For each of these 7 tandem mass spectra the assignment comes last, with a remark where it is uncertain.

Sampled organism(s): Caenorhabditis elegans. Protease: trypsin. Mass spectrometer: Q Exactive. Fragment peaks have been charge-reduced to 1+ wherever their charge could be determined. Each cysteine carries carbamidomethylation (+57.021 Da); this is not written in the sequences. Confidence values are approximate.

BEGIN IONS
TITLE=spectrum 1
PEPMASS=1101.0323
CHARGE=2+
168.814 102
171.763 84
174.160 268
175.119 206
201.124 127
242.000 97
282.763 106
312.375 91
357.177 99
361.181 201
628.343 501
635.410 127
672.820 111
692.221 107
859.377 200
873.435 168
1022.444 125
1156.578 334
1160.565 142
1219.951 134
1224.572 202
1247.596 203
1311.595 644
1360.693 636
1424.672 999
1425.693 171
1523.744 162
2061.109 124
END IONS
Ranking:
* DLYANTVLSGGTSM[+15.9949]FPGIADR: 90%
Annotated peaks: {"y14": 1424.672, "y13": 1311.595, "y6": 628.343, "y1": 175.119, "y13-CH4SO": 1247.596, "y12": 1224.572, "y3": 361.181, "b8-NH3": 873.435, "y15": 1523.744, "y12-CH4SO": 1160.565, "a2": 201.124, "int. GIAD": 357.177}

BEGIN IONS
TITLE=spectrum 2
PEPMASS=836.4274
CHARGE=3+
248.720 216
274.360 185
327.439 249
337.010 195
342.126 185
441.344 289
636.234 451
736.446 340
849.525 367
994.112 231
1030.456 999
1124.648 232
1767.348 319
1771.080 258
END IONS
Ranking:
* [-17.0265]-QDAIDRYNAPGAQQFIFLLSTR: 60%
Annotated peaks: {"b9": 1030.456, "y7": 849.525, "y6": 736.446, "y9": 1124.648}

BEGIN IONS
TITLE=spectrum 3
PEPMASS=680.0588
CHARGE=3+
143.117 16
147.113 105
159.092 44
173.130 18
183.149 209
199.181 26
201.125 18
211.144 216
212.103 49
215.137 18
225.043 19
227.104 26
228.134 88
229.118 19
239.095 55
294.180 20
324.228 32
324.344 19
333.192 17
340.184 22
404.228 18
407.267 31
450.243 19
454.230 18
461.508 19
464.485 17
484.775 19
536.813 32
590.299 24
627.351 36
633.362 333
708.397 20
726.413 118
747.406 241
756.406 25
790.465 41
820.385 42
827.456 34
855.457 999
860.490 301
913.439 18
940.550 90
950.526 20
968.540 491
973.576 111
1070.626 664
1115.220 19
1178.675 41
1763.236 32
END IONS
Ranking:
* ELREVVELPLINPELFK: 99%
Annotated peaks: {"b7": 855.457, "y9": 1070.626, "b8": 968.540, "y5": 633.362, "y7": 860.490, "y6": 747.406, "int. LP": 211.144, "int. LP-CO": 183.149, "b6": 726.413, "y8": 973.576, "y1": 147.113, "a8": 940.550, "int. IN": 228.134, "int. NP": 212.103, "b10": 1178.675, "b5": 627.351, "int. LPL": 324.228, "y3": 407.267, "int. PE": 227.104, "b8-H2O": 950.526, "b6-H2O": 708.397, "y2": 294.180, "int. EV": 229.118, "b8^2": 484.775, "int. EV-CO": 201.125, "a2": 215.137, "int. INPE": 454.230}

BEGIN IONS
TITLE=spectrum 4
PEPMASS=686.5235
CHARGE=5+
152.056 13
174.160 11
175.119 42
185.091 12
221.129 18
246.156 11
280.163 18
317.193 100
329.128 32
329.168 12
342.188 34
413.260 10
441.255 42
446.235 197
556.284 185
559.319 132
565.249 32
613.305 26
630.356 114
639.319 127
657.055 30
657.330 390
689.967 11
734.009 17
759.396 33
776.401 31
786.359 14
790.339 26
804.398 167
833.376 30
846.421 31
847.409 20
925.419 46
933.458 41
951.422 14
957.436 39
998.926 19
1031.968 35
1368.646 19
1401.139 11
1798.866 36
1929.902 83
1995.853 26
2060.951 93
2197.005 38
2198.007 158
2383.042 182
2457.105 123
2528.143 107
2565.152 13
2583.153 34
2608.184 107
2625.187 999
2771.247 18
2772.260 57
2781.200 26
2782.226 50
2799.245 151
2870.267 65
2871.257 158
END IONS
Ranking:
* RANVDTFPACVHMMSNEREHLSSEALEAAR: 99%
Annotated peaks: {"y23": 2625.187, "b6": 657.330, "y4": 446.235, "b5": 556.284, "b20": 2383.042, "b7": 804.398, "b25+i": 2871.257, "y19": 2198.007, "b24": 2799.245, "y5": 559.319, "b6-H2O": 639.319, "y21": 2457.105, "y6": 630.356, "y23-NH3": 2608.184, "y22": 2528.143, "y3": 317.193, "y18": 2060.951, "y17": 1929.902, "b25": 2870.267, "y24": 2772.260, "b24-NH3": 2782.226, "b4": 441.255, "y1": 175.119, "y9": 933.458, "b25^3": 957.436, "y16": 1798.866, "b22": 2583.153, "b3": 342.188, "y7": 759.396, "int. PAC": 329.128, "y8": 846.421, "a7": 776.401, "b24-H2O": 2781.200, "y15-H2O^2": 847.409, "b12": 1368.646, "y5^2": 280.163, "b4^2": 221.129, "a24": 2771.247, "b22-H2O": 2565.152, "b6^2": 329.168, "y2": 246.156, "a4": 413.260}

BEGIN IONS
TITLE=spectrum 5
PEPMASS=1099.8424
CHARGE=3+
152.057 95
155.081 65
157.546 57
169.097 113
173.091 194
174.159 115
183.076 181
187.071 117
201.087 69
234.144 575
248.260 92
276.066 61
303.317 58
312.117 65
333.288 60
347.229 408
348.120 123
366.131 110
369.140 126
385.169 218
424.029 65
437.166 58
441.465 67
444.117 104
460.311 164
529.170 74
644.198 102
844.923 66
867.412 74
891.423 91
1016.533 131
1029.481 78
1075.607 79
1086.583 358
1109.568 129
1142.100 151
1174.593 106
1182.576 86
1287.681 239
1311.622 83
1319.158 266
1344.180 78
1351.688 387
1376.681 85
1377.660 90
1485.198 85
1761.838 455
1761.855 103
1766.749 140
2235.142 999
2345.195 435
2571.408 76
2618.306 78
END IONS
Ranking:
* EAEGCDCLQGFQLTHSLGGGTGSGM[+15.9949]GTLLISK: 60%
Annotated peaks: {"y23": 2235.142, "y2": 234.144, "y24-H2O": 2345.195, "y3": 347.229, "y15": 1351.688, "a2": 173.091, "b2-H2O": 183.076, "y4": 460.311, "y23-NH3^2": 1109.568, "b4-H2O": 369.140, "int. EG": 187.071, "b6-H2O": 644.198, "y26-H2O": 2618.306, "b5-H2O": 529.170, "b2": 201.087, "y18^2": 844.923, "b3-H2O": 312.117, "int. CD": 276.066}

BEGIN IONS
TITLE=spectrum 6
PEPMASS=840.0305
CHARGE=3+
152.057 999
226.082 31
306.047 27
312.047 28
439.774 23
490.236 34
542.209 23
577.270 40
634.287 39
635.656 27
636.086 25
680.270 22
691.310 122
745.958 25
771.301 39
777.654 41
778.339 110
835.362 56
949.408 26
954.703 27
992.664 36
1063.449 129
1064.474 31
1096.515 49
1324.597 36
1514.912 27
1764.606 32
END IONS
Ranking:
* GLPPSNDFGPGGGGGGMGGGGGSGGSGGGSGR: 90%
Annotated peaks: {"y15": 1063.449, "y9": 691.310, "y10": 778.339, "y11": 835.362, "b12": 1096.515, "y7": 577.270, "y8": 634.287, "b16": 1324.597, "y6": 490.236, "y13": 949.408}

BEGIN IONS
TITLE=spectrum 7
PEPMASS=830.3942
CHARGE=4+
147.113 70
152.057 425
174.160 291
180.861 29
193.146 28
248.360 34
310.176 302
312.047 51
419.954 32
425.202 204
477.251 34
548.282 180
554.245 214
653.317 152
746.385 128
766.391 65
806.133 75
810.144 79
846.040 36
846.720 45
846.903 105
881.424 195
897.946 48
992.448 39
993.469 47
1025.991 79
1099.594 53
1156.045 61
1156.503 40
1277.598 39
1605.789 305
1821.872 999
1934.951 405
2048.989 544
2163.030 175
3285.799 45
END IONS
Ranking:
* RYLDGLTAERTSQNSELNNM[+15.9949]QDLVEDYK: 99%
Annotated peaks: {"b16": 1821.872, "b18": 2048.989, "b17": 1934.951, "b14": 1605.789, "y2": 310.176, "y4": 554.245, "y3": 425.202, "y7": 881.424, "b4": 548.282, "b19": 2163.030, "y5": 653.317, "b13^2": 746.385, "b15^2": 846.903, "y1": 147.113, "y6": 766.391, "y9": 1156.503, "y8-NH3": 992.448}